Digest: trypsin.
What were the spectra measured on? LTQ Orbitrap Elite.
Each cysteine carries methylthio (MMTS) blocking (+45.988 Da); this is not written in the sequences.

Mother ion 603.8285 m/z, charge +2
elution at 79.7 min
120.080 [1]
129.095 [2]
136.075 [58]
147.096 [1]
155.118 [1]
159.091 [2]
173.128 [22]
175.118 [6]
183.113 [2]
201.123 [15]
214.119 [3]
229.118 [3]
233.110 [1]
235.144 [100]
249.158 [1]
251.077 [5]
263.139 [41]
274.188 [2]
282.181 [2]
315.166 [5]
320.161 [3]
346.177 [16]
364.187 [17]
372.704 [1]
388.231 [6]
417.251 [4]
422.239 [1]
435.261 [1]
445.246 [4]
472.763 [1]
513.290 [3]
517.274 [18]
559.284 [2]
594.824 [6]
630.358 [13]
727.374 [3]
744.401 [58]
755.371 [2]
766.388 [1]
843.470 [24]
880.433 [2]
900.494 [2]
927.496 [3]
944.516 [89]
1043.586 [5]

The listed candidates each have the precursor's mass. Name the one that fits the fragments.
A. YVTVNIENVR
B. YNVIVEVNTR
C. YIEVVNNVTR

The answer is A.

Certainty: 99%
Identified fragments:
136.075: immonium Y
173.128: internal VT-CO
175.118: y1
183.113: internal VT-H2O
201.123: internal VT
214.119: internal VN
235.144: a2
263.139: b2
274.188: y2
315.166: internal TVN
346.177: b3-H2O
364.187: b3
372.704: y6²⁺
388.231: y3
422.239: y7²⁺
445.246: b4-H2O
472.763: y8²⁺
513.290: y9-H2O²⁺
517.274: y4
559.284: b5-H2O
594.824: precursor-H2O²⁺
630.358: y5
727.374: y6-NH3
744.401: y6
843.470: y7
927.496: y8-NH3
944.516: y8
1043.586: y9